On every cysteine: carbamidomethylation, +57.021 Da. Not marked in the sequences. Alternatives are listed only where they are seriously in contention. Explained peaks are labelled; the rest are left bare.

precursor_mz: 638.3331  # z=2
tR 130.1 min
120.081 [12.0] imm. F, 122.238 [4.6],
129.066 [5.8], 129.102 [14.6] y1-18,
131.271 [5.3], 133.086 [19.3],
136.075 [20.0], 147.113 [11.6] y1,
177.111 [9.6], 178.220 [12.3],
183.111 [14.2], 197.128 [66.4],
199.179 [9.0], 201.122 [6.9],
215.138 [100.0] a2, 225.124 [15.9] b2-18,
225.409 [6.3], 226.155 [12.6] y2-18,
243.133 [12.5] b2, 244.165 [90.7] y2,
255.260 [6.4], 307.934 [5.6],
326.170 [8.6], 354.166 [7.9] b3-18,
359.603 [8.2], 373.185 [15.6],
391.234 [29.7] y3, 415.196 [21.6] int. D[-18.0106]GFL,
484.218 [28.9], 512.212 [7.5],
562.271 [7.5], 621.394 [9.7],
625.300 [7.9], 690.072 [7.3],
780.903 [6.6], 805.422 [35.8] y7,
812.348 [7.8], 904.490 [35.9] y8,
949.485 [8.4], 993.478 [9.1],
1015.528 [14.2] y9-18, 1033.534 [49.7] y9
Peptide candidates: {"EIEVD[-18.0106]GFLFPK": "85%"}
Chemical formula: C62H90N12O17
Monoisotopic mass: 1274.6547 Da
Mass error: -2.4 ppm
Explained intensity: 59%
Source protein: Sterol 26-hydroxylase, mitochondrial (CYP27A1, Q02318)
Residues: 410-420
Measured neutral mass: 1274.652 Da

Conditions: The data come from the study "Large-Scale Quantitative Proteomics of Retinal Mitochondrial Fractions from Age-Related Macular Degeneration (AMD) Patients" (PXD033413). The sample was sourced from Homo sapiens. Sample details: material: retinal pigment epithelium, organelle-enriched fraction; clinical group: early AMD (Minnesota Grading System stage 2). The protein sample was treated with trypsin for digestion. Instrument: Orbitrap Fusion Lumos.